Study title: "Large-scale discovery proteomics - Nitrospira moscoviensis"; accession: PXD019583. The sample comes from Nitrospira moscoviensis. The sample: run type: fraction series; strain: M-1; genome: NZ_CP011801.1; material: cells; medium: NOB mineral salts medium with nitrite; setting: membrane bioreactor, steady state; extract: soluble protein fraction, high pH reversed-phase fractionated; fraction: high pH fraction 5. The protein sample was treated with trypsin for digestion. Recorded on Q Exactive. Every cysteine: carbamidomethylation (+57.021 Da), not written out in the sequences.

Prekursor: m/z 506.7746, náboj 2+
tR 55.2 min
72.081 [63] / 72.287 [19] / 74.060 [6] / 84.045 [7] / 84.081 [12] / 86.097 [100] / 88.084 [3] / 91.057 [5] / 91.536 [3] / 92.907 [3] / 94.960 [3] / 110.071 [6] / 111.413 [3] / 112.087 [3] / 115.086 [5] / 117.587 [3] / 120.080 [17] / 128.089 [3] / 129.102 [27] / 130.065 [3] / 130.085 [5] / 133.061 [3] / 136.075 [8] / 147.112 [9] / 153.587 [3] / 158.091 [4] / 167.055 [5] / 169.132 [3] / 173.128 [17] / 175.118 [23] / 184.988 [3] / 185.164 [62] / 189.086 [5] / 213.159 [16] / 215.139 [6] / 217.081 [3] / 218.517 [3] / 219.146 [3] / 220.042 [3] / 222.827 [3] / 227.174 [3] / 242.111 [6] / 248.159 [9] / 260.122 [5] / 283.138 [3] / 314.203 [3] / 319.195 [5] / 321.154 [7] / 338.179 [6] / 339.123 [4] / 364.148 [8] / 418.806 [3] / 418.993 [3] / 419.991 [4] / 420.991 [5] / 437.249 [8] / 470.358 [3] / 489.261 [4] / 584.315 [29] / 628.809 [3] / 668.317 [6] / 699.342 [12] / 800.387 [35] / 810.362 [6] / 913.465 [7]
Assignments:
| m/z | ion |
|---|---|
| 86.097 | imm. L/I |
| 72.081 | imm. V |
| 185.164 | a2 |
| 800.387 | y6 |
| 584.315 | y4 |
| 175.118 | y1 |
| 120.080 | imm. F |
| 213.159 | b2 |
| 699.342 | y5 |
| 364.148 | internal TDF |
| 136.075 | imm. Y |
| 437.249 | y3 |
| 321.154 | y2-NH3 |
| 913.465 | y7 |
| 74.060 | imm. T |
| 215.139 | internal LT |
| 338.179 | y2 |
| 189.086 | internal TD-CO |
| 158.091 | y1-NH3 |
| 217.081 | internal TD |
| 314.203 | b3 |
| 112.087 | imm. R-NH3 |
Ranked matches:
- VLTDFVYR (secure)
Modifications: none
Calculated mass: 1011.5389 Da
Intensity explained: 65%
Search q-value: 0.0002
Organism: Nitrospira moscoviensis